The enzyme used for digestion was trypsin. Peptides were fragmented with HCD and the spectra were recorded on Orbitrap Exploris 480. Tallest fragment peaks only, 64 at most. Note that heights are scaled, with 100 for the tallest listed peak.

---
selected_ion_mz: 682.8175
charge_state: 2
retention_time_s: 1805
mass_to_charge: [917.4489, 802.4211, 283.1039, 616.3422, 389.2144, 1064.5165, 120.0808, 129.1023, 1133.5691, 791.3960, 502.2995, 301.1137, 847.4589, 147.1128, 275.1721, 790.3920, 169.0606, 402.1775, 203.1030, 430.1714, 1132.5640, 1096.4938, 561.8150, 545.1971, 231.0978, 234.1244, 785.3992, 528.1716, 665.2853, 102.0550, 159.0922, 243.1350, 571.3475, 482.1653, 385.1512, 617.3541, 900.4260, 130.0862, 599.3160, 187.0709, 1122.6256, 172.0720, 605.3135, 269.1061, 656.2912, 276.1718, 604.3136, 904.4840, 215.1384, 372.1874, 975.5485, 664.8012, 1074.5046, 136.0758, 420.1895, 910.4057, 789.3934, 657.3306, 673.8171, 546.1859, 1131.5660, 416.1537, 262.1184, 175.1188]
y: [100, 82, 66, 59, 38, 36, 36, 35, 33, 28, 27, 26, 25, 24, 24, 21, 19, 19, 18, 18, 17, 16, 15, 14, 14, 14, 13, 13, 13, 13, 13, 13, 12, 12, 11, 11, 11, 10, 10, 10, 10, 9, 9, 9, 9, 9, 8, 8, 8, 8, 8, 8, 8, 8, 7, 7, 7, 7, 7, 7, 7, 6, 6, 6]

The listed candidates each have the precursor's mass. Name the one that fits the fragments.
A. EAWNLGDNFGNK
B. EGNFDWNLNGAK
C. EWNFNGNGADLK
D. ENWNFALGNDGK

Answer B: EGNFDWNLNGAK. Matching the b and y ions to the spectrum gives 1 for A, 10 for B, 2 for C and 2 for D.

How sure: 0.99
Peaks accounted for: a1 102.0550, immonium F 120.0808, y1-H2O 129.1023, y1-NH3 130.0862, y1 147.1128, immonium W 159.0922, b2-H2O 169.0606, GN internal 172.0720, b2 187.0709, NF-CO internal 234.1244, NF internal 262.1184, y3 275.1721, b3-H2O 283.1039, b3 301.1137, y4-NH3 372.1874, y4 389.2144, DWN internal 416.1537, b4-H2O 430.1714, y5 502.2995, b5-H2O 545.1971, b5-NH3 546.1859, y6-NH3 599.3160, y6 616.3422, p-H2O++ 673.8171, y7-NH3 785.3992, y7 802.4211, y8-NH3 900.4260, y8 917.4489, y9 1064.5165